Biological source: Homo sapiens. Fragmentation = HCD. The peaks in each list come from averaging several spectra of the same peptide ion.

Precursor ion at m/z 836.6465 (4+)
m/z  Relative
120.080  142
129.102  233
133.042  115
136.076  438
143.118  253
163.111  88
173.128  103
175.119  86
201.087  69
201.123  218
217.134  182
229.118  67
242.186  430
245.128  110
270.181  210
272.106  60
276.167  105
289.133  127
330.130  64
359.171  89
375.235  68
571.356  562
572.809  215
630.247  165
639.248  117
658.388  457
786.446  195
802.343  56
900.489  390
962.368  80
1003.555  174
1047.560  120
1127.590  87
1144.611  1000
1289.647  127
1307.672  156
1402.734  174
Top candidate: C(cam)KPEDTAC(cam)MTTLVTVEAEYPFNQSPVVTR
Estimated confidence: 0.99
Mods: carbamidomethylation on C1 and carbamidomethylation on C8 | Elemental formula: C143H227N37O49S3 | Matched intensity: 75% | Source protein: Secreted Ly-6/uPAR-related protein 1 (SLURP1, P55000) | Residues whose order the peaks leave open: C1-K2, P3-A7, M9-E18, P25-V26
Assigned peaks:
- 175.119: y1
- 276.167: y2
- 375.235: y3
- 571.356: y5
- 658.388: y6
- 786.446: y7
- 900.489: y8
- 1047.560: y9
- 1144.611: y10
- 572.809: y10 2+
- 1307.672: y11
- 289.133: b2
- 802.343: b7
- 962.368: b8
- 1127.590: y10-NH3
- 272.106: b2-NH3
- 639.248: b11-H2O 2+
- 133.042: a1
- 173.128: int. VT-CO
- 201.087: int. EA
- 201.123: int. VT
- 217.134: int. PF-CO
- 229.118: int. VE
- 245.128: int. PF
- 330.130: int. EAE
- 359.171: int. PFN
- 120.080: F immonium
- 136.076: Y immonium